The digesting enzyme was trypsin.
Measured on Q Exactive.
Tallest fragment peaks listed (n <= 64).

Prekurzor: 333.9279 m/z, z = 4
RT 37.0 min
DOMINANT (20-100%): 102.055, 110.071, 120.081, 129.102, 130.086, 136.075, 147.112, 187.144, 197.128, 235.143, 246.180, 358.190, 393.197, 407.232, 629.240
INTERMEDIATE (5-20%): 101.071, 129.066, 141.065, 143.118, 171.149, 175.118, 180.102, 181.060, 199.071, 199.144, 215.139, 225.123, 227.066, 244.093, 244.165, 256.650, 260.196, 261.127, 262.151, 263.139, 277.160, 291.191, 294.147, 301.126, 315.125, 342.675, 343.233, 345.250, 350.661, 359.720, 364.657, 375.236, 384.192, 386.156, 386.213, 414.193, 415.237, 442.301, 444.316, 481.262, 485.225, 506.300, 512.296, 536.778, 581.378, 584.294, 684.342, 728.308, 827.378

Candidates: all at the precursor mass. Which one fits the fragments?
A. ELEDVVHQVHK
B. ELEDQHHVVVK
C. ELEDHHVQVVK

Result: B, ELEDQHHVVVK.

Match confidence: 99%
Explained peaks: 147.11 [y1], 246.18 [y2], 345.25 [y3], 444.32 [y4], 581.38 [y5], 291.19 [y5^2], 359.72 [y6^2], 481.26 [y8^2], 129.10 [y1-H2O], 130.09 [y1-NH3], 415.24 [y7-NH3^2], 536.78 [y9-H2O^2], 225.12 [b2-H2O], 102.06 [a1], 215.14 [a2], 101.07 [imm(Q)], 110.07 [imm(H)]